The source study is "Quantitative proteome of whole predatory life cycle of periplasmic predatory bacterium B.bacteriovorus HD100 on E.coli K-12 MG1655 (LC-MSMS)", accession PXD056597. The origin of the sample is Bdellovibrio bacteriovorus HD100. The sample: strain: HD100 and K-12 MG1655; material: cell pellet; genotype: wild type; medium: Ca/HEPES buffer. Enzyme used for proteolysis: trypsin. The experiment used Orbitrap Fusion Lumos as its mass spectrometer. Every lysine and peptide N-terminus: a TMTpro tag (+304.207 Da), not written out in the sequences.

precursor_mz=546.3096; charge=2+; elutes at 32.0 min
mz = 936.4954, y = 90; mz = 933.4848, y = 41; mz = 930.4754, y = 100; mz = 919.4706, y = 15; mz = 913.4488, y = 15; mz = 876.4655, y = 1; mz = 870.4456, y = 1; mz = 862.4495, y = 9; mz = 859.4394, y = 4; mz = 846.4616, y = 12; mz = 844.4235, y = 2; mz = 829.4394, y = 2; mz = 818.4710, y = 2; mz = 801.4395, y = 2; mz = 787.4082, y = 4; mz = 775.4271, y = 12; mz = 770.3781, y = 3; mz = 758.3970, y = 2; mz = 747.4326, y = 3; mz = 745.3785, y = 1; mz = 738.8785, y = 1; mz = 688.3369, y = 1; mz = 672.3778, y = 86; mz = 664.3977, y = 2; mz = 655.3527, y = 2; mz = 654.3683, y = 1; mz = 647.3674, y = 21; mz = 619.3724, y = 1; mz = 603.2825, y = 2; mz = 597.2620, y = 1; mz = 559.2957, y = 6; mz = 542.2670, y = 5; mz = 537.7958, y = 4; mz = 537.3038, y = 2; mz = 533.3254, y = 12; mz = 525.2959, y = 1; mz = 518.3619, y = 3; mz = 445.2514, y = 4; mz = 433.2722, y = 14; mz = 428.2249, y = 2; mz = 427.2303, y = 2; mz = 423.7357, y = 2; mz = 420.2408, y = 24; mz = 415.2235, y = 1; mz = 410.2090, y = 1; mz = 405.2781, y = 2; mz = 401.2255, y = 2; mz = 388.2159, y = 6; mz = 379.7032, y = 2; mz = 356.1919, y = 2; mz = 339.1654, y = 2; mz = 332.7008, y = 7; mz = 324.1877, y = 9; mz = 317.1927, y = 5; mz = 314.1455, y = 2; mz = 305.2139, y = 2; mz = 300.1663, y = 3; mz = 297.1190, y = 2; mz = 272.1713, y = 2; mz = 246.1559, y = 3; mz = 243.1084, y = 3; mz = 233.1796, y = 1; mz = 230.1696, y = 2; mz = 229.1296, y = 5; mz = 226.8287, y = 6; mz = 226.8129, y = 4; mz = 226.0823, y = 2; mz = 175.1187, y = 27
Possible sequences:
1. DLNQAAR | high
Mods: only the fixed ones
Chemical formula: C39[13C]7H79N13[15N]2O15
Monoisotopic mass: 1090.6056 Da
Mass error: -0.8 ppm
Share of listed intensity explained: 40%
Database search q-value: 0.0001
Protein match: Uncharacterized protein (Bd2726, Q6MJP4)
Protein positions: 502-508
Organism: Bdellovibrio bacteriovorus
Observed mass: 1090.605 Da
Residues the ladder does not order: none
Annotated peaks:
m/z 175.1187: y1
m/z 229.1296: y2-NH3
m/z 246.1559: y2
m/z 300.1663: y3-NH3
m/z 305.2139: whole tag
m/z 314.1455: int. NQA
m/z 317.1927: y3
m/z 356.1919: int. LNQ
m/z 420.2408: b1
m/z 427.2303: int. LNQA
m/z 428.2249: y4-NH3
m/z 445.2514: y4
m/z 533.3254: b2
m/z 537.3038: precursor-H2O++
m/z 537.7958: precursor-NH3++
m/z 542.2670: y5-NH3
m/z 559.2957: y5
m/z 619.3724: a3
m/z 647.3674: b3
m/z 655.3527: y6-NH3
m/z 672.3778: y6
m/z 747.4326: a4
m/z 758.3970: b4-NH3
m/z 775.4271: b4
m/z 818.4710: a5
m/z 829.4394: b5-NH3
m/z 846.4616: b5